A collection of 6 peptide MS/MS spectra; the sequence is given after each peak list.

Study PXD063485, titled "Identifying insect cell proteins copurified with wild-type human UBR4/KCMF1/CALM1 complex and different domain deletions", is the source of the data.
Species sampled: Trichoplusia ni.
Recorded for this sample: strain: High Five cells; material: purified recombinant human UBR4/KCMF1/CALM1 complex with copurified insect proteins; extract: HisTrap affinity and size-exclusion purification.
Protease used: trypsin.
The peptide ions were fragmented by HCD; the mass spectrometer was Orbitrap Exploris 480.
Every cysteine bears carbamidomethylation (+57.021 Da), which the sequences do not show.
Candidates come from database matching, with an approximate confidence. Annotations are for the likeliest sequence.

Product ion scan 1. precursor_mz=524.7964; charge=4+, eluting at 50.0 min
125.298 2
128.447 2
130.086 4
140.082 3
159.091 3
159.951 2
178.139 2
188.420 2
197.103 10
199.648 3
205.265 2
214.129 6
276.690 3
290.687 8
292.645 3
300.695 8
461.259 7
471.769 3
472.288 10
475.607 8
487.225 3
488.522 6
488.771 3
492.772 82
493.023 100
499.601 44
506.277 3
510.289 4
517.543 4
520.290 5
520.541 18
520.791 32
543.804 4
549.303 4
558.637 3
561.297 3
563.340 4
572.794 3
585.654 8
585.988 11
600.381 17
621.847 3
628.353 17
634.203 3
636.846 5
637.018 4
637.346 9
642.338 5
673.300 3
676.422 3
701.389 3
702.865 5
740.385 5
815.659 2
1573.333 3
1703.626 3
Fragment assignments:
600.381 → y_5
300.695 → y_5^2
543.804 → y_9^2
636.846 → y_10^2
506.277 → y_12^3
628.353 → y_15^3
214.129 → b_2
290.687 → b_5^2
549.303 → b_9^2
461.259 → b_11^3
499.601 → b_12^3
130.086 → y_1-NH3
197.103 → b_2-NH3
563.340 → b_5-NH3
676.422 → b_6-NH3
740.385 → b_12-NH3^2
520.290 → precursor-H2O^4
520.541 → precursor-NH3^4
487.225 → internal SQRD
159.091 → imm(W)
520.791 → precursor-NH3^4 iso1
Putative IDs:
#1 GRPIRIMWSQRDPSLRK (0.90)
Elemental formula: C91H154N32O23S

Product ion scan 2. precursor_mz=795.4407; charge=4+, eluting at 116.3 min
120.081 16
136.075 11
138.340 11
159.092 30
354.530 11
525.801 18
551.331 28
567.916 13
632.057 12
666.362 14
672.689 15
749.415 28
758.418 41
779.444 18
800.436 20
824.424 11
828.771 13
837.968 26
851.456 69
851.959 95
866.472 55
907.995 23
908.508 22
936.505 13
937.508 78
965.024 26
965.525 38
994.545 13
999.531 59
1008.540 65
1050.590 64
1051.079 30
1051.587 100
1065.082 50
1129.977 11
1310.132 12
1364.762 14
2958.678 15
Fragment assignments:
551.331 → y_4
666.362 → y_5
779.444 → y_6
866.472 → y_7
937.508 → y_8
1050.590 → y_9
525.801 → y_9^2
1364.762 → y_13
1051.587 → b_9
758.418 → b_13^2
851.456 → b_14^2
907.995 → b_15^2
936.505 → b_16^2
965.024 → b_17^2
1008.540 → b_18^2
672.689 → b_18^3
1065.082 → b_19^2
749.415 → b_13-H2O^2
999.531 → b_18-H2O^2
120.081 → imm(F)
136.075 → imm(Y)
159.092 → imm(W)
851.959 → b_14^2 iso1
965.525 → b_17^2 iso1
Putative IDs:
#1 IRISAPQERLYSTWIGGSILASLDTFRK (0.90)
Elemental formula: C144H232N40O41

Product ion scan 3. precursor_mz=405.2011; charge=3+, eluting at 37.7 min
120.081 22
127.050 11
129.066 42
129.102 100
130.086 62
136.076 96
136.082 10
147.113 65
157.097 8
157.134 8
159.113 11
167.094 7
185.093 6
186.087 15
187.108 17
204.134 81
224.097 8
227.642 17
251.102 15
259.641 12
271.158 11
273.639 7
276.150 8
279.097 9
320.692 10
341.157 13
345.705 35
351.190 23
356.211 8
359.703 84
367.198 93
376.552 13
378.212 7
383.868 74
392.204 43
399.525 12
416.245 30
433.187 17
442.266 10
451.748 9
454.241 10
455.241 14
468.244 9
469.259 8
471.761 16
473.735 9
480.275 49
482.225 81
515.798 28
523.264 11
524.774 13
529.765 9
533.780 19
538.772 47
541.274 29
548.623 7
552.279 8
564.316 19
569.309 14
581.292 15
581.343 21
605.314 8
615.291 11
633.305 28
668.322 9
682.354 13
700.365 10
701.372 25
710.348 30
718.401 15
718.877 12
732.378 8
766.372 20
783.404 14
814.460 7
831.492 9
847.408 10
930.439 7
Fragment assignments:
147.113 → y_1
204.134 → y_2
367.198 → y_3
482.225 → y_4
581.292 → y_5
668.322 → y_6
469.259 → y_8^2
533.780 → y_9^2
433.187 → b_3
273.639 → b_4^2
633.305 → b_5
732.378 → b_6
129.102 → y_1-H2O
130.086 → y_1-NH3
187.108 → y_2-NH3
524.774 → y_9-H2O^2
615.291 → b_5-H2O
783.404 → b_7-CH4SO
383.868 → precursor-CH4SO^3
399.525 → precursor-NH3^3
136.076 → imm(Y)
Putative IDs:
#1 M[Oxidation]ERLSVDYGK (0.99)
Elemental formula: C51H84N14O18S

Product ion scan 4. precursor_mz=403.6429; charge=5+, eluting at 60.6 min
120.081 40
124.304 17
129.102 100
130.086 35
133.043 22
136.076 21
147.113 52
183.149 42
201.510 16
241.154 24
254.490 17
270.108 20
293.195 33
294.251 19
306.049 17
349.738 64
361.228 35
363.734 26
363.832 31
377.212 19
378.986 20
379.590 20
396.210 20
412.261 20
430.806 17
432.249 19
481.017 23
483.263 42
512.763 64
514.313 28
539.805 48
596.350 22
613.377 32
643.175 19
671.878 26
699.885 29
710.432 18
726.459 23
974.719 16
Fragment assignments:
147.113 → y_1
361.228 → y_6^2
241.154 → y_6^3
483.263 → y_8^2
539.805 → y_9^2
596.350 → y_10^2
613.377 → b_5
726.459 → b_6
363.734 → b_6^2
412.261 → b_7^2
129.102 → y_1-H2O
130.086 → y_1-NH3
Putative IDs:
#1 KRTNIIPIIEDARHPLK (0.90)
Elemental formula: C90H156N28O24

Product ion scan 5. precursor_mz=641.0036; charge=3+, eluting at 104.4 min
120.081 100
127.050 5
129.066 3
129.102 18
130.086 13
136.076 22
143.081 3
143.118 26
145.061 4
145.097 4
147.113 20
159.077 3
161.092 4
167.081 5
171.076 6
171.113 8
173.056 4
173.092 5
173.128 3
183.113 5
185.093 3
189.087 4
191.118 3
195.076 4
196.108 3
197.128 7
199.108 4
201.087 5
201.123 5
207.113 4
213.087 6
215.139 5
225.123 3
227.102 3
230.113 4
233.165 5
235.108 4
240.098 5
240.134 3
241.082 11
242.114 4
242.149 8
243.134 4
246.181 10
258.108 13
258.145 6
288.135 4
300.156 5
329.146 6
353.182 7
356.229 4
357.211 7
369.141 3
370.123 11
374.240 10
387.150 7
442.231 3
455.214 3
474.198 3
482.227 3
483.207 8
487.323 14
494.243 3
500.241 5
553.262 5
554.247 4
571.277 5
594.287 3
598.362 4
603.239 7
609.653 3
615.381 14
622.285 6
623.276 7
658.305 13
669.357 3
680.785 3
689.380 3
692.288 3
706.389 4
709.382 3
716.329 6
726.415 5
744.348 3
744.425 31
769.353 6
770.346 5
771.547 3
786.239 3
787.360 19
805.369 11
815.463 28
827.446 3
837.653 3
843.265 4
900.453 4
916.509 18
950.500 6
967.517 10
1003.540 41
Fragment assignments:
147.113 → y_1
246.181 → y_2
374.240 → y_3
487.323 → y_4
615.381 → y_5
744.425 → y_6
815.463 → y_7
916.509 → y_8
1003.540 → y_9
258.108 → b_2
387.150 → b_3
571.277 → b_5
658.305 → b_6
805.369 → b_7
129.102 → y_1-H2O
130.086 → y_1-NH3
356.229 → y_3-H2O
357.211 → y_3-NH3
726.415 → y_6-H2O
240.098 → b_2-H2O
241.082 → b_2-NH3
369.141 → b_3-H2O
370.123 → b_3-NH3
482.227 → b_4-H2O
483.207 → b_4-NH3
553.262 → b_5-H2O
554.247 → b_5-NH3
787.360 → b_7-H2O
900.453 → b_8-H2O
230.113 → a_2
145.097 → internal TA-CO
159.077 → internal AS
161.092 → internal ST-CO
171.076 → internal ST-H2O
173.092 → internal TA
173.128 → internal IS-CO
183.113 → internal IS-H2O
189.087 → internal ST
201.087 → internal AE
201.123 → internal IS
207.113 → internal SF-CO
215.139 → internal EL-CO
225.123 → internal EL-H2O
235.108 → internal SF
242.149 → internal QL
243.134 → internal EL
329.146 → internal AEQ
442.231 → internal AEQL
120.081 → imm(F)
Putative IDs:
#1 QEELASFISTAEQLQVK (0.99)
Elemental formula: C84H137N21O30

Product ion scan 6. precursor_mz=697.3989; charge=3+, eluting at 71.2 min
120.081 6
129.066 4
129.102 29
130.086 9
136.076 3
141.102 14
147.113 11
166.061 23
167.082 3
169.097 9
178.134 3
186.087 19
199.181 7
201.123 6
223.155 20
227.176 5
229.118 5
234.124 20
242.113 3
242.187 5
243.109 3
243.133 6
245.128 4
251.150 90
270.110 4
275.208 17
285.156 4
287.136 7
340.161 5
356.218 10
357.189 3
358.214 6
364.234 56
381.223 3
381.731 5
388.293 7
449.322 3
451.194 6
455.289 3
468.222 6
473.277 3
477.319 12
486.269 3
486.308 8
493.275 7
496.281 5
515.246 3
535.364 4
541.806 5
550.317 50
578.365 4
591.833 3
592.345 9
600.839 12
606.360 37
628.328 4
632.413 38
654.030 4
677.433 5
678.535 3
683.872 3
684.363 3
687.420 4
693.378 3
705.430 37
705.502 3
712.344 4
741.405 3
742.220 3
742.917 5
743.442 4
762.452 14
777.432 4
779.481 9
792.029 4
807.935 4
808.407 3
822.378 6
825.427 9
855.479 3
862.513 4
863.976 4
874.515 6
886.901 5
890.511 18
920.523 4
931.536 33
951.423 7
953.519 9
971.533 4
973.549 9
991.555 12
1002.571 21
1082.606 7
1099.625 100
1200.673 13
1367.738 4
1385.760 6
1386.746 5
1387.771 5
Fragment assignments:
147.113 → y_1
275.208 → y_2
388.293 → y_3
535.364 → y_4
632.413 → y_5
874.515 → y_7
931.536 → y_8
1002.571 → y_9
1099.625 → y_10
550.317 → y_10^2
1200.673 → y_11
600.839 → y_11^2
1385.760 → y_13
693.378 → y_13^2
742.917 → y_14^2
863.976 → y_16^2
920.523 → y_17^2
251.150 → b_2
364.234 → b_3
477.319 → b_4
606.360 → b_5
705.430 → b_6
762.452 → b_7
381.731 → b_7^2
890.511 → b_8
991.555 → b_9
496.281 → b_9^2
129.102 → y_1-H2O
130.086 → y_1-NH3
743.442 → y_6-NH3
493.275 → y_9-NH3^2
1082.606 → y_10-NH3
541.806 → y_10-NH3^2
591.833 → y_11-H2O^2
1367.738 → y_13-H2O
687.420 → b_6-H2O
973.549 → b_9-H2O
223.155 → a_2
449.322 → a_4
578.365 → a_5
677.433 → a_6
862.513 → a_8
129.066 → internal AG
141.102 → internal PA-CO
169.097 → internal PA
186.087 → internal GQ
199.181 → internal II-CO
201.123 → internal EV-CO
227.176 → internal II
229.118 → internal EV
242.187 → internal LK
243.109 → internal NQ
243.133 → internal IE
245.128 → internal PF
285.156 → internal VGQ
287.136 → internal GQT
340.161 → internal NQP
356.218 → internal IIE
358.214 → internal PFL
455.289 → internal IIEV
468.222 → internal PAGNQ
486.269 → internal QPFL
486.308 → internal PFLK
120.081 → imm(F)
Putative IDs:
#1 LHIIEVGQTPAGNQPFLKK (0.99)
Elemental formula: C96H156N26O26